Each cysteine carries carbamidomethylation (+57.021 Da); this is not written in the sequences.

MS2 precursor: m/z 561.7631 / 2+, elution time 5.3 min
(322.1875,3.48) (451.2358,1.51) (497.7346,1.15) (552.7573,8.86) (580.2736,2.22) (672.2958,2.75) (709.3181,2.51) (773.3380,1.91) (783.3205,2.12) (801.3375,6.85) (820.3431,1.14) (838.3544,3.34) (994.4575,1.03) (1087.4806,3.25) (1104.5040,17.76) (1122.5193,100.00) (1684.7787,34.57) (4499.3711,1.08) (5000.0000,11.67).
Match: QREEEEFR (secure, 99%)
PTMs: none | Chemical formula: C46H71N15O18 | Explained intensity: 66% | Cleavages seen: 6 of 7 | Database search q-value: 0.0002 | Stretches of unproven order: F7-R8
Peaks accounted for: y2 (322.19), y3 (451.24), y4 (580.27), y5 (709.32), y6 (838.35), y7 (994.46), y7 2+ (497.73), b5 (672.30), b6 (801.34), y6-H2O (820.34), b6-H2O (783.32), p-H2O 2+ (552.76), p (1122.52)

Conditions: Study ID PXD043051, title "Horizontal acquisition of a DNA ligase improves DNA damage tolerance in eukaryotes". Organism of origin: Adineta vaga. The digestion used trypsin. The experiment used timsTOF Pro as its mass spectrometer.